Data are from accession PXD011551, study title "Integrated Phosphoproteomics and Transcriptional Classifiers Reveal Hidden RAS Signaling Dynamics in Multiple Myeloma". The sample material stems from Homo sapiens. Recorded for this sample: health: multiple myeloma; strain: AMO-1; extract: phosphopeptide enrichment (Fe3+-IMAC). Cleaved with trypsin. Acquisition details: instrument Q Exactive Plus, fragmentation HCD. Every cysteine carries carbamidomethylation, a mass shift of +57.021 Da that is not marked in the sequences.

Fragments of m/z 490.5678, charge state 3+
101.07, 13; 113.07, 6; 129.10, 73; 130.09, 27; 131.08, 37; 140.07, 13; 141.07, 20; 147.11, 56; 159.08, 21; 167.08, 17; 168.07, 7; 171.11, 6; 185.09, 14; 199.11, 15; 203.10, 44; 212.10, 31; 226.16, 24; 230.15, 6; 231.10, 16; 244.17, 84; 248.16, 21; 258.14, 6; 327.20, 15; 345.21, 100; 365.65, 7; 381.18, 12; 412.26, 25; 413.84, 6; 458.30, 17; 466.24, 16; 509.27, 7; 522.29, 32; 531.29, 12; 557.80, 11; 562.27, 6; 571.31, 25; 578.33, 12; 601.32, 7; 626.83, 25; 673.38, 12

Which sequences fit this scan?
1) TET[+79.9663]QEKNTLPTK [0.90]
2) TETQEKNT[+79.9663]LPTK [0.05]

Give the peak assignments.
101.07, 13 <Q immonium>; 113.07, 6 <n/a>; 129.10, 73 <y1-H2O>; 130.09, 27 <y1-NH3>; 131.08, 37 <n/a>; 140.07, 13 <n/a>; 141.07, 20 <n/a>; 147.11, 56 <y1>; 159.08, 21 <n/a>; 167.08, 17 <n/a>; 168.07, 7 <n/a>; 171.11, 6 <n/a>; 185.09, 14 <n/a>; 199.11, 15 <n/a>; 203.10, 44 <a2>; 212.10, 31 <n/a>; 226.16, 24 <n/a>; 230.15, 6 <y2-H2O>; 231.10, 16 <b2>; 244.17, 84 <n/a>; 248.16, 21 <y2>; 258.14, 6 <n/a>; 327.20, 15 <y3-H2O>; 345.21, 100 <y3>; 365.65, 7 <n/a>; 381.18, 12 <n/a>; 412.26, 25 <n/a>; 413.84, 6 <n/a>; 458.30, 17 <y4>; 466.24, 16 <n/a>; 509.27, 7 <n/a>; 522.29, 32 <n/a>; 531.29, 12 <n/a>; 557.80, 11 <n/a>; 562.27, 6 <n/a>; 571.31, 25 <y10-H3PO4++>; 578.33, 12 <n/a>; 601.32, 7 <n/a>; 626.83, 25 <n/a>; 673.38, 12 <y6>

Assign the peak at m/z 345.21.
The signal at m/z 345.21 is annotated y3: the last 3 residues (PTK), charge 1+.

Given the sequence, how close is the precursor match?
m/z calculated: 490.5676. Resulting error: +0.4 ppm.

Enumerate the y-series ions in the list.
y1, y2, y3, y4 and y6.

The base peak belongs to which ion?
Peak m/z 345.21 -> y3: the last 3 residues (PTK), charge 1+.